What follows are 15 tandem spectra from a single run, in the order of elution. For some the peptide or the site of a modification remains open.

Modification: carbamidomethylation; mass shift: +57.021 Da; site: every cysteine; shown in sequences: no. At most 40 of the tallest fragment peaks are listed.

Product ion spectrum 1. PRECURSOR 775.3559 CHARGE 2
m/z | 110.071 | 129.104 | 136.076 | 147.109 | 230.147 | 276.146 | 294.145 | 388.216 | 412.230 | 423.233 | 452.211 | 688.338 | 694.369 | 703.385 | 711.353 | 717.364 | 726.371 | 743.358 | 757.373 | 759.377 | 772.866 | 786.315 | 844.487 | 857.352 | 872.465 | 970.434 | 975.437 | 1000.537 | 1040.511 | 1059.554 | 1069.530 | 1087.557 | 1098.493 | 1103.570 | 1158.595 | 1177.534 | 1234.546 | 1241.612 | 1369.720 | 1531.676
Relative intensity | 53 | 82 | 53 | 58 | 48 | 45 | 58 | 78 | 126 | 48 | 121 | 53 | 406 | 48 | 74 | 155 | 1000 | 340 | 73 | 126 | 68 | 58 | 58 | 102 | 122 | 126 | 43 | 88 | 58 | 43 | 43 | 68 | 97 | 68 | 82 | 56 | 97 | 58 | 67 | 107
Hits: {"RVSS[Phospho]FEALQSAM[Oxidation]K": "70%", "RVS[Phospho]SFEALQSAM[Oxidation]K": "30%"}
Annotated peaks under the best match: [(726.371, "p-H3PO4++"), (743.358, "p-CH4SO++"), (759.377, "b7-H3PO4"), (412.230, "b4-H3PO4"), (970.434, "b8"), (872.465, "b8-H3PO4"), (452.211, "y4"), (857.352, "b7"), (1098.493, "b9"), (1158.595, "b11-H3PO4"), (388.216, "y4-CH4SO"), (1087.557, "b10-H3PO4"), (294.145, "y2"), (1040.511, "y9"), (786.315, "b6"), (688.338, "b6-H3PO4"), (230.147, "y2-CH4SO")]

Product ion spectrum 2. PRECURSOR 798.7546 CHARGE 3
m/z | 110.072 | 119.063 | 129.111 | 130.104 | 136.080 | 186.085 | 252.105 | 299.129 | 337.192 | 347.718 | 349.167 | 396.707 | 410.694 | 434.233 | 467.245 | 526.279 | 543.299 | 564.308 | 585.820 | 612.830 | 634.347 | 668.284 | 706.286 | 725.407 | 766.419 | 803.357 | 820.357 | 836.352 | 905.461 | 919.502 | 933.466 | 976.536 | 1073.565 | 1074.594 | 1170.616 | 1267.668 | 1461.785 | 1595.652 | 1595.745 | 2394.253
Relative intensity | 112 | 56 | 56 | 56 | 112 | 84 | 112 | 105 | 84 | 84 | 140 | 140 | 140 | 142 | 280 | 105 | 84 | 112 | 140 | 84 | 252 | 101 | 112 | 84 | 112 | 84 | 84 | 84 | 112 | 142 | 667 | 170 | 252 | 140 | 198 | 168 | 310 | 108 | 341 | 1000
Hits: {"RGRSS[Phospho]PVLPPPPPGPPPPAAQNK": "75%", "RGRS[Phospho]SPVLPPPPPGPPPPAAQNK": "15%"}
Annotated peaks under the best match: [(2394.253, "p"), (933.466, "b8"), (1461.785, "y15"), (467.245, "b8++"), (634.347, "y13++"), (1073.565, "y11"), (1170.616, "y12"), (976.536, "y10"), (1267.668, "y13"), (919.502, "y9"), (410.694, "b7++"), (585.820, "y12++"), (526.279, "b5-H3PO4"), (725.407, "y7"), (803.357, "b7-NH3"), (129.111, "a1")]

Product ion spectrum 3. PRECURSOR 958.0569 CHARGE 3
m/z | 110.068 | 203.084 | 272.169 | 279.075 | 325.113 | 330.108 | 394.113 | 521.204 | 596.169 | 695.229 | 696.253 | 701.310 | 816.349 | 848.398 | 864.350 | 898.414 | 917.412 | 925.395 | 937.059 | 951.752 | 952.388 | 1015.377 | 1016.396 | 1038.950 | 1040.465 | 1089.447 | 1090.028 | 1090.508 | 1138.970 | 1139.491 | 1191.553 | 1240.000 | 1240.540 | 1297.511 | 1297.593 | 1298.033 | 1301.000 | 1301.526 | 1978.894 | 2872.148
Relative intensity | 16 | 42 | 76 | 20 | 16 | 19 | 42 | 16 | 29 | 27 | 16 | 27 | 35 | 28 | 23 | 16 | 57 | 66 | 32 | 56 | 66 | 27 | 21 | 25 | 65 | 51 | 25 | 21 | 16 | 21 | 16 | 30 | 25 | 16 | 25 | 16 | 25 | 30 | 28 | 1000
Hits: {"M[Oxidation]MDSDVTSGQGAFDRKDS[Phospho]FGNEEPR": "55%", "MM[Oxidation]DSDVTSGQGAFDRKDS[Phospho]FGNEEPR": "35%"}
Annotated peaks under the best match: [(2872.148, "p"), (272.169, "y2"), (952.388, "p-NH3+++"), (925.395, "p-H3PO4+++"), (1040.465, "y19-H3PO4++"), (917.412, "y8-H3PO4"), (1089.447, "y19++"), (394.113, "b3"), (596.169, "b5"), (848.398, "y7"), (1978.894, "y18-H3PO4"), (695.229, "b6"), (701.310, "y6"), (1015.377, "y8"), (1090.028, "y20-H3PO4++"), (1038.950, "y18++"), (1301.000, "b23++"), (330.108, "b3-CH4SO")]

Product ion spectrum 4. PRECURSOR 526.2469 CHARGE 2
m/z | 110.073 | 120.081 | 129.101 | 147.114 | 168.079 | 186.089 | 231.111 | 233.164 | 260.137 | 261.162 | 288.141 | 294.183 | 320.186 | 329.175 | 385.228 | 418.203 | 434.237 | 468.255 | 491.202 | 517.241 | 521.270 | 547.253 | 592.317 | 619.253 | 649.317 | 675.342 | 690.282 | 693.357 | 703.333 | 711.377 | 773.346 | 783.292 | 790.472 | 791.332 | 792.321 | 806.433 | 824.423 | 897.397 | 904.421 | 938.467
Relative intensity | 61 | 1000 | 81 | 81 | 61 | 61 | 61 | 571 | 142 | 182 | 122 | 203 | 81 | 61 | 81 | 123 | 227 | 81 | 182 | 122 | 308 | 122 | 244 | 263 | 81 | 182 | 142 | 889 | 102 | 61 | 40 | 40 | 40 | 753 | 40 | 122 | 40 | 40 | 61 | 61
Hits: {"FLTASGT[Phospho]FK": "80%", "FLTAS[Phospho]GTFK": "15%"}
Annotated peaks under the best match: [(120.081, "imm F"), (693.357, "y7-H3PO4"), (791.332, "y7"), (233.164, "a2"), (521.270, "y5-H3PO4"), (619.253, "y5"), (592.317, "y6-H3PO4"), (434.237, "y4-H3PO4"), (294.183, "y2"), (261.162, "b2"), (690.282, "y6"), (517.241, "p-H2O++"), (806.433, "y8-H3PO4"), (129.101, "y1-H2O"), (147.114, "y1"), (904.421, "y8")]

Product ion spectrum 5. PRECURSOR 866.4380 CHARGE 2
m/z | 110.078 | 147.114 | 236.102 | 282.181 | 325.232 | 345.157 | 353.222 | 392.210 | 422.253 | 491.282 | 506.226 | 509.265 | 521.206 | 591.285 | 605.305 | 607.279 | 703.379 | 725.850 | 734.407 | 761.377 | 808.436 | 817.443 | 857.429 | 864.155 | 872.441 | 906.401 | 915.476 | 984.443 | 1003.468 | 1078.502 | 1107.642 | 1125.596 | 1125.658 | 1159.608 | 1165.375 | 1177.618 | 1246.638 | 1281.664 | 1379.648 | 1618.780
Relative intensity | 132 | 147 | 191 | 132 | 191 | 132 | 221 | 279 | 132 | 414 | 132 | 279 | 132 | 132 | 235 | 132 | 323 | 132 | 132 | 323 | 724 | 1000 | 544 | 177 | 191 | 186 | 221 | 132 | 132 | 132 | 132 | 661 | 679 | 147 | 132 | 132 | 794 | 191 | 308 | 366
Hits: {"LPAASS[Phospho]PLSSHLVSSAK": "65%", "LPAAS[Phospho]SPLSSHLVSSAK": "10%", "LPAAS[Phospho]SPISSHIVSSAK": "10%", "LPAASSPLSS[Phospho]HLVSSAK": "5%"}
Annotated peaks under the best match: [(817.443, "p-H3PO4++"), (857.429, "p-H2O++"), (491.282, "y5"), (1618.780, "y16"), (761.377, "y15++"), (1379.648, "y13"), (392.210, "y4"), (509.265, "b6-H3PO4"), (353.222, "b4"), (915.476, "y9"), (1281.664, "y13-H3PO4"), (147.114, "y1"), (282.181, "b3"), (725.850, "y14++")]

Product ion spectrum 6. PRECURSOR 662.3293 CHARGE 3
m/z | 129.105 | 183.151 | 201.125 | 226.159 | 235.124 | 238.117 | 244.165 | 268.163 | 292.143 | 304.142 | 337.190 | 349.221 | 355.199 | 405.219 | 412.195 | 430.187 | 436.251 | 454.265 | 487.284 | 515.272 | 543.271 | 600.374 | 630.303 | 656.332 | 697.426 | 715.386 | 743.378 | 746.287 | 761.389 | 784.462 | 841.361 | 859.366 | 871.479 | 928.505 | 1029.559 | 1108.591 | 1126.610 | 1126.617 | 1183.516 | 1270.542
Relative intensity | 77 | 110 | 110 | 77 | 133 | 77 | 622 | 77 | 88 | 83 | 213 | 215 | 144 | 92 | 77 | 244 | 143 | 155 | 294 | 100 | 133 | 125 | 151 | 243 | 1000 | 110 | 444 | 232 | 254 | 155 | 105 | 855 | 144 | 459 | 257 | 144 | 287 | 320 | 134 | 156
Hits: {"LSSS[Phospho]PHGIPTGSSPIGSVPK": "80%", "LSS[Phospho]SPHGIPTGSSPIGSVPK": "20%"}
Annotated peaks under the best match: [(697.426, "y7"), (859.366, "b8"), (244.165, "y2"), (928.505, "y10"), (487.284, "y5"), (1126.610, "y12"), (1029.559, "y11"), (761.389, "b8-H3PO4"), (430.187, "b8++"), (656.332, "p-H2O+++"), (746.287, "b7"), (349.221, "y7++"), (1270.542, "b13-H2O"), (784.462, "y8"), (454.265, "internal PIGSV"), (871.479, "y9"), (355.199, "internal SPIG"), (1108.591, "y12-H2O"), (436.251, "y9++"), (1183.516, "b12-H2O"), (600.374, "y6"), (201.125, "b2"), (841.361, "b8-H2O"), (292.143, "internal PHG")]

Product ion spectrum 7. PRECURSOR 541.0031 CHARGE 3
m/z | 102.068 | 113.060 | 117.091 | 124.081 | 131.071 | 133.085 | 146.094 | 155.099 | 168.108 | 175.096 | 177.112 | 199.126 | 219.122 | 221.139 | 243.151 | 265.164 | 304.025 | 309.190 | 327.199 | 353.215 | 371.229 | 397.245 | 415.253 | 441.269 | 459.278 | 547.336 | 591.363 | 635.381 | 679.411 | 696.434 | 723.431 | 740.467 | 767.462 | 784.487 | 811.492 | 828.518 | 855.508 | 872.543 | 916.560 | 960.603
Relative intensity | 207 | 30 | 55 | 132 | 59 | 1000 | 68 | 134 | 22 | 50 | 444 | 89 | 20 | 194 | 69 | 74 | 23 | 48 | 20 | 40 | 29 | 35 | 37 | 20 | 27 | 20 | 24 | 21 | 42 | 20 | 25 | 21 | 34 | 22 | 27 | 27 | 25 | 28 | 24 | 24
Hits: no reliable match

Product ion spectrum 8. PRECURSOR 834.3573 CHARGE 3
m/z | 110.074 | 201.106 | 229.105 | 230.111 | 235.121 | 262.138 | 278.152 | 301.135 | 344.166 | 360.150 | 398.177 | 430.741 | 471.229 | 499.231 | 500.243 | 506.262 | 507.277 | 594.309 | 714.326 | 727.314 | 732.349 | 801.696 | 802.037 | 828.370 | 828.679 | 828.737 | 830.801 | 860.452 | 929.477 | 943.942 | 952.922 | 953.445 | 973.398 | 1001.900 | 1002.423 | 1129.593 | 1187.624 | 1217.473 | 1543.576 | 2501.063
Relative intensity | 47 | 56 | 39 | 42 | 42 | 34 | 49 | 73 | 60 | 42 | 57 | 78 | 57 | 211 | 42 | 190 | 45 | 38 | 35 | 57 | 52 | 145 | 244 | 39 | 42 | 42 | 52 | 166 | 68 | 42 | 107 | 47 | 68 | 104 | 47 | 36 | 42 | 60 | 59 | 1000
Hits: {"TPYHPMMDEDGSLS[Phospho]PTRPFDK": "85%"}
Annotated peaks: [(2501.063, "p"), (802.037, "p-H3PO4+++ isotope"), (499.231, "b4"), (506.262, "y4"), (860.452, "y7"), (801.696, "p-H3PO4+++"), (952.922, "y17-H3PO4++"), (1001.900, "y17++"), (430.741, "y7++"), (973.398, "b8"), (929.477, "y8-H3PO4"), (344.166, "b3-H2O"), (1217.473, "b10"), (727.314, "b6"), (110.074, "imm H"), (828.679, "p-NH3+++"), (1129.593, "y10-H3PO4"), (262.138, "y2")]

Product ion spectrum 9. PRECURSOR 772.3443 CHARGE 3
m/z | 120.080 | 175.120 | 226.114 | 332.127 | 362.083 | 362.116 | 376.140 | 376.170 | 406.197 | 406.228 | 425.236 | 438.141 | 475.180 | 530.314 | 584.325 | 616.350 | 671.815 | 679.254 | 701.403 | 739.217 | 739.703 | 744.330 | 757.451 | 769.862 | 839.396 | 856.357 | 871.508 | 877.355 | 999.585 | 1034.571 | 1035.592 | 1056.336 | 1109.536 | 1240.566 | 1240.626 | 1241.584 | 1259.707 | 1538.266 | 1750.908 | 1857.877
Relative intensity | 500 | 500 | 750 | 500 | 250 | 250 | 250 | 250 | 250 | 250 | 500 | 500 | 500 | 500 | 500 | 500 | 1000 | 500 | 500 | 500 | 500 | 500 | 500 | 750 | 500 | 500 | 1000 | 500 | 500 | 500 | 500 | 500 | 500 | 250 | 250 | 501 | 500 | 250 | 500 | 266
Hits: {"M[Oxidation]S[Phospho]SYPHQEPQYNNIELIR": "40%", "M[Oxidation]SSY[Phospho]PHQEPQYNNIELIR": "25%", "M[Oxidation]SS[Phospho]YPHQEPQYNNIELIR": "20%"}
Annotated peaks under the best match: [(871.508, "y7"), (175.120, "y1"), (739.703, "p-H3PO4+++"), (757.451, "y6"), (1034.571, "y8"), (1056.336, "b8"), (1750.908, "y14")]

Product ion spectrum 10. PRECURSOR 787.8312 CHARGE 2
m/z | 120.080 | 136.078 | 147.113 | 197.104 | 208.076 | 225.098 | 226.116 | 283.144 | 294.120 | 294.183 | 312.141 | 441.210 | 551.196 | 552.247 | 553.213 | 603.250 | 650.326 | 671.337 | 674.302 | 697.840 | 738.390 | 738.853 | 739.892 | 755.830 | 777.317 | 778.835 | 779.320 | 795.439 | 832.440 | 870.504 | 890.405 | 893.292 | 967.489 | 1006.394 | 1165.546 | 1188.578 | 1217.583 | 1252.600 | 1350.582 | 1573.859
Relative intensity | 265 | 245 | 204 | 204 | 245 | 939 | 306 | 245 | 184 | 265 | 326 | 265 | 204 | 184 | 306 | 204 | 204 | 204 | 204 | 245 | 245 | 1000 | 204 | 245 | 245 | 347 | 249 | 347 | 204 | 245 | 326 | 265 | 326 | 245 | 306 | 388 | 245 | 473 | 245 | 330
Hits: {"SHS[Phospho]SEGDLLQM[Oxidation]FK": "55%", "SHSS[Phospho]EGDLLQM[Oxidation]FK": "40%"}
Annotated peaks under the best match: [(738.853, "p-H3PO4++"), (225.098, "b2"), (1252.600, "y11-H3PO4"), (778.835, "p-H2O++"), (795.439, "y6"), (967.489, "y8"), (1165.546, "y10-H2O"), (120.080, "imm F"), (294.183, "y2"), (441.210, "y3"), (893.292, "b8"), (779.320, "p-NH3++"), (755.830, "p-CH4SO++"), (1006.394, "b9"), (1350.582, "y11"), (147.113, "y1"), (197.104, "a2"), (552.247, "y4-NH3"), (294.120, "b3-H3PO4")]

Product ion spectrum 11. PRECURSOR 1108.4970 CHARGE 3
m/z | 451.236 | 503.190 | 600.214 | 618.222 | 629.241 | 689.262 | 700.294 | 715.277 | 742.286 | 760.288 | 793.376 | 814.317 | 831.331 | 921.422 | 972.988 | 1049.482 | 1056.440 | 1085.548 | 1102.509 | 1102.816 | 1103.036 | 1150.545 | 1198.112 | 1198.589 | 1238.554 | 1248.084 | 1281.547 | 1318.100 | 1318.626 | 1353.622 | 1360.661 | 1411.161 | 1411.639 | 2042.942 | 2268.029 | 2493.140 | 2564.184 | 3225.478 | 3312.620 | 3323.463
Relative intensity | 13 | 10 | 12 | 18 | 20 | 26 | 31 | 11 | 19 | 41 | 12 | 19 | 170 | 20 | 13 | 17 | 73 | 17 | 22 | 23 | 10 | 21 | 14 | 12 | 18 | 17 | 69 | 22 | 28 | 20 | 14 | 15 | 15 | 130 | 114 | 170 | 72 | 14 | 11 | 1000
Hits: {"AMDGQDAAAPQPGAPPHPSS[Phospho]PLTQQAM[Oxidation]ELEGK": "70%", "AMDGQDAAAPQPGAPPHPS[Phospho]SPLTQQAM[Oxidation]ELEGK": "15%"}
Annotated peaks under the best match: [(3323.463, "p"), (831.331, "b9"), (2493.140, "y23"), (2042.942, "y18"), (2268.029, "y21"), (1056.440, "b11"), (2564.184, "y24"), (1281.547, "b14"), (760.288, "b8"), (689.262, "b7"), (1102.816, "p-NH3+++"), (1102.509, "p-H2O+++"), (1318.100, "y25++"), (1150.545, "y10"), (1353.622, "y26++"), (921.422, "y8"), (742.286, "b8-H2O"), (814.317, "b9-NH3"), (618.222, "b6"), (1238.554, "y23-NH3++"), (1085.548, "y21-H3PO4++"), (1049.482, "y9"), (1411.161, "y27++"), (1198.112, "y23-H3PO4++"), (1360.661, "y12"), (972.988, "y18-H3PO4++"), (600.214, "b6-H2O"), (793.376, "y7"), (503.190, "b5")]

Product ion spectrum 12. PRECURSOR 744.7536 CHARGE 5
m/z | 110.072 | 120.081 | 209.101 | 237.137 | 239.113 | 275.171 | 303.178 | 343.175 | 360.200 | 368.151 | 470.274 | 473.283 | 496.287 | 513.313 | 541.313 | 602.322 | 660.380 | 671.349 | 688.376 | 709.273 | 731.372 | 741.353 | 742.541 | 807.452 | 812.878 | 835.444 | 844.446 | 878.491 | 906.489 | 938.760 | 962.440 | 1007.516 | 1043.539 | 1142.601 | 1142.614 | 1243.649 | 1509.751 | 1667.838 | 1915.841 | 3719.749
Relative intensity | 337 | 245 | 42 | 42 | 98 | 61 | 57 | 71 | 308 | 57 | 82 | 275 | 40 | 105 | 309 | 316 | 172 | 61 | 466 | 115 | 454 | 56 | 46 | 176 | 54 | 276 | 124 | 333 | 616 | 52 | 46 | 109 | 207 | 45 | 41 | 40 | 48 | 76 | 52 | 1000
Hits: {"TTDDGKREIAAFFAHVTHETGHMCYIEEIGGAR": "60%"}
Annotated peaks: [(3719.749, "p"), (731.372, "y7"), (110.072, "imm H"), (602.322, "y6"), (360.200, "y4"), (473.283, "y5"), (120.081, "imm F"), (844.446, "y8"), (1007.516, "y9"), (470.274, "internal REIA"), (343.175, "y4-NH3"), (303.178, "y3"), (741.353, "p-NH3^5")]

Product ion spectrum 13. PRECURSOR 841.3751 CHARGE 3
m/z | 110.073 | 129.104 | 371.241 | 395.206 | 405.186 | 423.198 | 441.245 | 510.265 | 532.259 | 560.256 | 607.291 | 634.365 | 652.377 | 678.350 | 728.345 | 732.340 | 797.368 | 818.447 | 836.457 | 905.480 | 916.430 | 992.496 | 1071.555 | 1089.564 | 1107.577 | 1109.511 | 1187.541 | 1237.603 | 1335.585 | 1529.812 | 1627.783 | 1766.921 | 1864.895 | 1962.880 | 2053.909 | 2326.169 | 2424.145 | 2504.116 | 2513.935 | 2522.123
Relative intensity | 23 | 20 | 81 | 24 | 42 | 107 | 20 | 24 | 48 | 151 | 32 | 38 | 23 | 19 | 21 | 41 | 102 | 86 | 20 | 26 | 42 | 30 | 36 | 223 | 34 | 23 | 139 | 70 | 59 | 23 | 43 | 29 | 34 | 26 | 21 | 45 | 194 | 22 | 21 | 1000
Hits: {"[Acetyl]-AATHHPAS[Phospho]PTGGKPSSPSPPS[Phospho]PVR": "45%", "[Acetyl]-AATHHPAS[Phospho]PTGGKPSSPS[Phospho]PPSPVR": "40%"}
Annotated peaks under the best match: [(2522.123, "p"), (1089.564, "y11-H3PO4"), (560.256, "b5"), (1187.541, "y11"), (423.198, "b4"), (797.368, "b8-H3PO4"), (818.447, "y8-H3PO4"), (371.241, "y3"), (1237.603, "b13-H3PO4"), (1335.585, "b13"), (532.259, "a5"), (1627.783, "y16"), (405.186, "b4-H2O"), (916.430, "y8"), (732.340, "y6"), (634.365, "y6-H3PO4"), (1864.895, "y19-H3PO4"), (905.480, "y9-H3PO4"), (1962.880, "y19"), (395.206, "a4"), (110.073, "imm H"), (1529.812, "y16-H3PO4"), (1109.511, "b12-H3PO4"), (2053.909, "b21-H3PO4"), (728.345, "b7"), (441.245, "internal PTGGK")]

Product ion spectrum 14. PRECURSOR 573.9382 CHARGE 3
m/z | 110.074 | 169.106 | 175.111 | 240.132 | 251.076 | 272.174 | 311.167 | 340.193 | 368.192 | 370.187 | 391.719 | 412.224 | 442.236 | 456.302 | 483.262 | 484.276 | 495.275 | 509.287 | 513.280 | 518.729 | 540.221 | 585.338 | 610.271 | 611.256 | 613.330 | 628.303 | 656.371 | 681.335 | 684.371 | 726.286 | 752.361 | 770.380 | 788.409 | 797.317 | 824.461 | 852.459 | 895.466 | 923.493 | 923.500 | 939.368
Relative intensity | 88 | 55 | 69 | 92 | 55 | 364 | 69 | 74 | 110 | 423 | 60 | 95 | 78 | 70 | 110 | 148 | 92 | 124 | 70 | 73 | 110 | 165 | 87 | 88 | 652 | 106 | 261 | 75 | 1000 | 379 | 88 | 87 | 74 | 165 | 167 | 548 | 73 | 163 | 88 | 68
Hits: {"RVEVEAPAAADAST[Phospho]PR": "85%", "RVEVEAPAAADAS[Phospho]TPR": "15%"}
Annotated peaks under the best match: [(684.371, "b6"), (613.330, "b5"), (852.459, "b8"), (726.286, "y6"), (272.174, "y2"), (656.371, "a6"), (824.461, "a8"), (585.338, "a5"), (797.317, "y7"), (923.493, "b9"), (368.192, "b3-NH3"), (540.221, "y4"), (628.303, "y6-H3PO4"), (611.256, "y5"), (770.380, "y8-H3PO4"), (442.236, "y4-H3PO4"), (518.729, "y10++"), (513.280, "y5-H3PO4")]

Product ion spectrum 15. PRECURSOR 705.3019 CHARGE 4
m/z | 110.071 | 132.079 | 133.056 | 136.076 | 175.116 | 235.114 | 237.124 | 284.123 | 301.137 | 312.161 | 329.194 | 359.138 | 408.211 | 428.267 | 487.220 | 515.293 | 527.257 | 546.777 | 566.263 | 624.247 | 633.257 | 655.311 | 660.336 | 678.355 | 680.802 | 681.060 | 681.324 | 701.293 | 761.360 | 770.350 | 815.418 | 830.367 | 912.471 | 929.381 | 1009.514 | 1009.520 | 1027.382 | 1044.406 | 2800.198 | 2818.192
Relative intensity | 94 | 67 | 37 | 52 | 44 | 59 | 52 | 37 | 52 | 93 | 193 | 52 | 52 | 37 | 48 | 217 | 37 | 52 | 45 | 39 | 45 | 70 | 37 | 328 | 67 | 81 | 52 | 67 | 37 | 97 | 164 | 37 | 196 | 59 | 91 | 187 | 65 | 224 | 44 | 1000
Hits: {"NCDQSRPADHTAM[Oxidation]QT[Phospho]PPHYSVPGR": "85%"}
Annotated peaks: [(2818.192, "p"), (678.355, "y6"), (1044.406, "b9"), (515.293, "y5"), (912.471, "y8"), (329.194, "y3"), (1009.520, "y9"), (815.418, "y7"), (110.071, "imm H"), (312.161, "y3-NH3"), (680.802, "p-H3PO4++++"), (1027.382, "b9-NH3"), (929.381, "b8"), (546.777, "y10-H3PO4++"), (136.076, "imm Y"), (408.211, "y7++"), (633.257, "b11-NH3++"), (175.116, "y1"), (284.123, "internal PAD"), (428.267, "y4"), (660.336, "y6-H2O")]

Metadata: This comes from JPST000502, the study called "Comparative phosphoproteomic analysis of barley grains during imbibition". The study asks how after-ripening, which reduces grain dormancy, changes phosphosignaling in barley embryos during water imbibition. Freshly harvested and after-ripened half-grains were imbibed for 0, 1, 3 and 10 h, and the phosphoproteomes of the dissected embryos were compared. Embryos from imbibed half-grains were extracted in 8 M urea, digested with Lys-C and trypsin, and SDB-XC desalted. Phosphopeptides were enriched by HAMMOC titania tips and analysed by LC-MS/MS on a TripleTOF 5600. Sample details: organism: Hordeum vulgare; strain: Golden Promise; material: embryo; extract: phosphopeptide enrichment (HAMMOC, titania). Protease for the digest: trypsin. The spectra were recorded on TripleTOF 5600.